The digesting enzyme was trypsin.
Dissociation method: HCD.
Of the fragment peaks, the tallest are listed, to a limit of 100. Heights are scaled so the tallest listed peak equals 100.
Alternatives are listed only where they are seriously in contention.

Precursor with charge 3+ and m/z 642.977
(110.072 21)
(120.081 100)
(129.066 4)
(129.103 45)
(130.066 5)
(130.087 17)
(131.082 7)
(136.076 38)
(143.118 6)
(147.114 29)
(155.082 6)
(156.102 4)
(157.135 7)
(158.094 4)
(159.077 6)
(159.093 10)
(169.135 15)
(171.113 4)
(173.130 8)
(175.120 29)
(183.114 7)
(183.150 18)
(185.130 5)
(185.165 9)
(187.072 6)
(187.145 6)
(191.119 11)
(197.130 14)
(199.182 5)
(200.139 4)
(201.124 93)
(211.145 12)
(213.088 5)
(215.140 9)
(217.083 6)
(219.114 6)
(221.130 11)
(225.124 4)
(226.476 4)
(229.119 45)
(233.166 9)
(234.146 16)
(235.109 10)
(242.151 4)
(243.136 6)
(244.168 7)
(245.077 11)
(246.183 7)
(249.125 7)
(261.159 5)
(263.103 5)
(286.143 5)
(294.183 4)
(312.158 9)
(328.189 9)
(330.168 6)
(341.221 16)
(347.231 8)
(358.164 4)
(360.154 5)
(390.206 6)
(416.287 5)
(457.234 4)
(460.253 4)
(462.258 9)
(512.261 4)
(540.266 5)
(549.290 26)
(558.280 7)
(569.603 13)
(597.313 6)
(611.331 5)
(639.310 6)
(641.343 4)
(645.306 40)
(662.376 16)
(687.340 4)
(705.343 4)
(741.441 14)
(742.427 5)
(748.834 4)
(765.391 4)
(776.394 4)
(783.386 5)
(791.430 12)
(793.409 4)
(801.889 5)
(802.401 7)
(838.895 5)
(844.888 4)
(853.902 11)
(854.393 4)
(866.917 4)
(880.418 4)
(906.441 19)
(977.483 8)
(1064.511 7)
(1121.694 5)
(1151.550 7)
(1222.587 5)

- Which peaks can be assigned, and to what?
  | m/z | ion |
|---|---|
| 147.114 | y1 |
| 234.146 | y2 |
| 347.231 | y3 |
| 462.258 | y4 |
| 549.290 | y5 |
| 662.376 | y6 |
| 906.441 | y8 |
| 977.483 | y9 |
| 1064.511 | y10 |
| 1151.550 | y11 |
| 1222.587 | y12 |
| 229.119 | b2 |
| 328.189 | b3 |
| 457.234 | b4 |
| 558.280 | b5 |
| 705.343 | b6 |
| 776.394 | b7 |
| 129.103 | y1-H2O |
| 130.087 | y1-NH3 |
| 540.266 | b5-H2O |
| 687.340 | b6-H2O |
| 201.124 | a2 |
| 131.082 | internal AS-CO |
| 159.077 | internal AS |
| 187.072 | internal AD |
| 191.119 | internal FA-CO |
| 215.140 | internal EL-CO |
| 217.083 | internal DE-CO |
| 219.114 | internal FA |
| 221.130 | internal TF-CO |
| 225.124 | internal EL-H2O |
| 243.136 | internal EL |
| 245.077 | internal DE |
| 249.125 | internal TF |
| 312.158 | internal VET-H2O |
| 330.168 | internal VET |
| 358.164 | internal DEL |
| 120.081 | immonium F |

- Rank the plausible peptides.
  DIVETFASSADELSDISK - secure